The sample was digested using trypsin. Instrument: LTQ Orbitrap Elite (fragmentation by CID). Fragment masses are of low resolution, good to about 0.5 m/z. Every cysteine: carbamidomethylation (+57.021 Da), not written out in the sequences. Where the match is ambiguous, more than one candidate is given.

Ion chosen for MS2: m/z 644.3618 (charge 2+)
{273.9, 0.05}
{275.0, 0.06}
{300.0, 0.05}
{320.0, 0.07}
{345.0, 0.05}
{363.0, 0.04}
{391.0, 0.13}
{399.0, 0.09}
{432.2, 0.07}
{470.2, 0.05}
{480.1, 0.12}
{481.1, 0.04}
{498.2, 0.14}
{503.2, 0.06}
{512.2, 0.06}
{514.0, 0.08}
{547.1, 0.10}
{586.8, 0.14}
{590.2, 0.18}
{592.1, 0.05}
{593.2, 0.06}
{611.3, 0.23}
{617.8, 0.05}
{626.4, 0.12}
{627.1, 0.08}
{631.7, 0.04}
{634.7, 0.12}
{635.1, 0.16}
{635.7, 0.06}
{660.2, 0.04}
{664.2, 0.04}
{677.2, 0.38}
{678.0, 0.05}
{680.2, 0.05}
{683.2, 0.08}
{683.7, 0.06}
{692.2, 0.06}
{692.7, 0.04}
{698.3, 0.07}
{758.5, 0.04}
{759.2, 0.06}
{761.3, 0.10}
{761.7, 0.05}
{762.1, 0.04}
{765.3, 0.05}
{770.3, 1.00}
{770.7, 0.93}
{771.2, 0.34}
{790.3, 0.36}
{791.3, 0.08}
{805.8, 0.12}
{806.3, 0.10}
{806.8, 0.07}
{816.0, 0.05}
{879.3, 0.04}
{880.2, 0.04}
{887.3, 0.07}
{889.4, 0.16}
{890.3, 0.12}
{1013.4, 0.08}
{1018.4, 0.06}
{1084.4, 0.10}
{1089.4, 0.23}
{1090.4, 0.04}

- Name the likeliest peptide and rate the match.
  #1 VVAEVLSSDIAGK (0.99)

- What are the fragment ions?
  - 275.0: y3
- 503.2: y5
- 590.2: y6
- 677.2: y7
- 790.3: y8
- 889.4: y9
- 1018.4: y10
- 1089.4: y11
- 399.0: b4
- 498.2: b5
- 611.3: b6
- 698.3: b7
- 1013.4: b10
- 1084.4: b11
- 660.2: y7-NH3
- 480.1: b5-H2O
- 593.2: b6-H2O
- 680.2: b7-H2O
- 470.2: a5
- 635.1: parent-H2O^2
- 678.0: y7 M+1
- 791.3: y8 M+1
- 1090.4: y11 M+1

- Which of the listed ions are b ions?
  b4, b5, b6, b7, b10 and b11.